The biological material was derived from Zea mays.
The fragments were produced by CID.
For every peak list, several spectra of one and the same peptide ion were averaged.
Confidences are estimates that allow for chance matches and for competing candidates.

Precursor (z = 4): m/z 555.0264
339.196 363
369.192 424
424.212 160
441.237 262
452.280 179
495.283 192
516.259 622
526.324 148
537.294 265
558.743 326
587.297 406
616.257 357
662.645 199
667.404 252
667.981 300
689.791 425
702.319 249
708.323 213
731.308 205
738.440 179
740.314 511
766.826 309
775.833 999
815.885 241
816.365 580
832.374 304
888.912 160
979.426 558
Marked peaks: y3 = 369.19, y4 = 516.26, y5 = 587.30, y6 = 702.32, y7 = 816.37, y8 = 979.43, y9^2 = 558.74, y10^2 = 616.26, y11^2 = 689.79, y12^2 = 740.31, y13^2 = 775.83, y14^2 = 832.37, y15^2 = 888.91, y17^3 = 667.98, b4 = 441.24, b6 = 667.40, b7 = 738.44, b14^2 = 815.89, y12-18^2 = 731.31, y13-18^2 = 766.83, b4-17 = 424.21, b5-17 = 537.29, internal-PQL = 339.20, internal-PQLI = 452.28
Top hit: SKPQLIATFN(+0.98)HYNDAFGHR [99%]
Theoretical neutral mass: 2216.0763 Da | Bonds covered: 14 of 18